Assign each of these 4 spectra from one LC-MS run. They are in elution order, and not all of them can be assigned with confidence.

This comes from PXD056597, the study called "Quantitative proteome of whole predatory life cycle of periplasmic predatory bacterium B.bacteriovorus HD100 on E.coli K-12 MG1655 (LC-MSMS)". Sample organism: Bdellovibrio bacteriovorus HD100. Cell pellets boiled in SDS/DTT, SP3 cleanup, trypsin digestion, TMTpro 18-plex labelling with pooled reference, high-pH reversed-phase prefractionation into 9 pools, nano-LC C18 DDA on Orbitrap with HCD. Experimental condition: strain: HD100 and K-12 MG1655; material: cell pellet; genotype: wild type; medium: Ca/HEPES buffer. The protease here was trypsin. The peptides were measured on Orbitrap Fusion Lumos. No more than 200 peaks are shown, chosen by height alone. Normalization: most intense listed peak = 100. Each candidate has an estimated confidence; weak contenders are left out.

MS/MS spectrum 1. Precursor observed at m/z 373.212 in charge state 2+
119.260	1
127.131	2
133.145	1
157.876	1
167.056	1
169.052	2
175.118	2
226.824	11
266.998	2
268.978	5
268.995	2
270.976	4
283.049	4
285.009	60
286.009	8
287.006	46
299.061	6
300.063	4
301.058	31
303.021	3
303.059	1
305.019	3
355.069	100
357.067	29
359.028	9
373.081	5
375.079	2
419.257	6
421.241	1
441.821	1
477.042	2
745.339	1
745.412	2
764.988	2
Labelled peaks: no assignments
Assignment: no peptide assigned

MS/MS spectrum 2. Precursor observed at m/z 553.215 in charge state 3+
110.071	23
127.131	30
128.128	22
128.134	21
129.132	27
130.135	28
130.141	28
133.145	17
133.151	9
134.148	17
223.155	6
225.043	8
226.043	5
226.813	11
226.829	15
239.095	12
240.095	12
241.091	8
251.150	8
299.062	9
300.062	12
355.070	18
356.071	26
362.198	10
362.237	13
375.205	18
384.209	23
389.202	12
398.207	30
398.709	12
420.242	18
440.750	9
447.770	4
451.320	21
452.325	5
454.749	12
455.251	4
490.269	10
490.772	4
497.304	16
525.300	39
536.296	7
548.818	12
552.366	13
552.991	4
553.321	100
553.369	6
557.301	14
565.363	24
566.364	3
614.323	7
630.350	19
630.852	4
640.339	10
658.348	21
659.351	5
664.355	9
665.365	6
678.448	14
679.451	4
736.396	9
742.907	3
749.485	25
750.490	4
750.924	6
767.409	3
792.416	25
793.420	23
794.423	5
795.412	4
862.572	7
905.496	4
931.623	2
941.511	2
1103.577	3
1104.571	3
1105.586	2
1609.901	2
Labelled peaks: no assignments
Assignment: no confident match

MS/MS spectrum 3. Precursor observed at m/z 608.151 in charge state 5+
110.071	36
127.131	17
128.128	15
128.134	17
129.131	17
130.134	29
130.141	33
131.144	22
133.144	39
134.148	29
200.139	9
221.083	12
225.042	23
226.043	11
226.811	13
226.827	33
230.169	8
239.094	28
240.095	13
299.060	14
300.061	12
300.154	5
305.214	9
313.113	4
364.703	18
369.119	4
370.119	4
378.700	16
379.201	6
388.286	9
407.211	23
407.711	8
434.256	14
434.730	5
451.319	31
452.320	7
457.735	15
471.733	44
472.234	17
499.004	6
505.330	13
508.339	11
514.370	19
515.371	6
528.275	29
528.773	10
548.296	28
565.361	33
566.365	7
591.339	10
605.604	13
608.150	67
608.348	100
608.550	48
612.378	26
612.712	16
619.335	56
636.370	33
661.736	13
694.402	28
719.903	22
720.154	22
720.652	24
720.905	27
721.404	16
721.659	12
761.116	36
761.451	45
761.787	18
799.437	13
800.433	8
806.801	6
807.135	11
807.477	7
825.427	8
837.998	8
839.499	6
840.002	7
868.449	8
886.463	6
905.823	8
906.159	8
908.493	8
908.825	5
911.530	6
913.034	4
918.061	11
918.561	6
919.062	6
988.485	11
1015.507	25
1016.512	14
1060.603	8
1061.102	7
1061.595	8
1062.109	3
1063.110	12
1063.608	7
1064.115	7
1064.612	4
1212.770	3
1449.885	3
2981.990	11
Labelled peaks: 514.370 = y4, 918.061 = y10 2+, 612.378 = y10 3+, 761.116 = y14 3+, 806.801 = y15 3+ +H, 434.256 = b1 +[TMTpro]-E, 548.296 = b2 +N, 619.335 = b3 +A, 378.700 = b4 2+ +H, 407.211 = b5 2+ +G, 471.733 = b6 2+ +E, 528.275 = b7 2+ +L, 591.339 = a3, 608.150 = precursor 5+, 300.154 = internal GEL, 110.071 = H immonium, 305.214 = intact tag, 127.131 = tag reporter, 128.128 = tag reporter, 128.134 = tag reporter, 129.131 = tag reporter, 130.134 = tag reporter, 130.141 = tag reporter, 131.144 = tag reporter, 133.144 = tag reporter, 134.148 = tag reporter, 379.201 = b4 2+ iso1, 407.711 = b5 2+ iso1, 472.234 = b6 2+ iso1, 515.371 = y4 iso1, 528.773 = b7 2+ iso1, 608.348 = precursor 5+ iso1, 608.550 = precursor 5+ iso2, 612.712 = y10 3+ iso1, 761.451 = y14 3+ iso1, 761.787 = y14 3+ iso2, 807.135 = y15 3+ iso1, 807.477 = y15 3+ iso2, 918.561 = y10 2+ iso1, 919.062 = y10 2+ iso2
Assignment: [TMTpro]-ENAHGELFPEDK[TMTpro]K[TMTpro]DILIR - 0.95
Protein: Cation transport ATPase, E1-E2 family (Bd2609, Q6MK07) | Residues: 670-687

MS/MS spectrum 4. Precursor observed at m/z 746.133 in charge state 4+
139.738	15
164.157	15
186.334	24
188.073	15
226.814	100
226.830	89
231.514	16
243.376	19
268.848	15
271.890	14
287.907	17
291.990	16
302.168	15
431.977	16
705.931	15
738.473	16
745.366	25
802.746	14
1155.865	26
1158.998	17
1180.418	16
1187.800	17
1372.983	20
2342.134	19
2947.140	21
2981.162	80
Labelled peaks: no assignments
Assignment: no confident match